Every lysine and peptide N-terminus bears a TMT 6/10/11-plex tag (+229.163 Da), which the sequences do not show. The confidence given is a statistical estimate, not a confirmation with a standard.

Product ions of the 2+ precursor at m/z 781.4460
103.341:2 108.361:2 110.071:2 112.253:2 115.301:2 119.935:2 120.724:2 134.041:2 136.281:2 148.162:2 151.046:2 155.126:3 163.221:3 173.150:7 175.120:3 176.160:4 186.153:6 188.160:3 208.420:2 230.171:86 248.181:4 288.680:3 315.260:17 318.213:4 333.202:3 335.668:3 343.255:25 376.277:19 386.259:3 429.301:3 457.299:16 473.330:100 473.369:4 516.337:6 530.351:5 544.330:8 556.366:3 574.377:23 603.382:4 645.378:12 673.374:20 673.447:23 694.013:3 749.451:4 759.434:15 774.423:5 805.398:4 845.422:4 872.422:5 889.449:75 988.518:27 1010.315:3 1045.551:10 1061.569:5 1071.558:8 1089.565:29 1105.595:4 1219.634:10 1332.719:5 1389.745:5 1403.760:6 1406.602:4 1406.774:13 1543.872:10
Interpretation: LNSETDVTPK
Chance of being right: 99%
Modified residues: only the fixed ones; Chemical formula: C62[13C]8H118N14[15N]2O23; Share of listed intensity explained: 76%; Backbone bonds with an ion: 9 of 9; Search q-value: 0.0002; Order taken from the database: none
Peak assignments: 376.277 y1; 473.330 y2; 574.377 y3; 673.447 y4; 1105.595 y8; 1219.634 y9; 343.255 b1; 457.299 b2; 544.330 b3; 673.374 b4; 774.423 b5; 889.449 b6; 988.518 b7; 1089.565 b8; 556.366 y3-18; 872.422 b6-17; 1071.558 b8-18; 315.260 a1; 429.301 a2; 516.337 a3; 645.378 a4; 1061.569 a8; 230.171 whole tag

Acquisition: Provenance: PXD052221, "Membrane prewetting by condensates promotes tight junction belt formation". Taxonomy: Canis lupus familiaris. Recorded for this sample: strain: MDCK-II. Proteins were cut into peptides with trypsin. The instrument in this experiment was Orbitrap Fusion Lumos.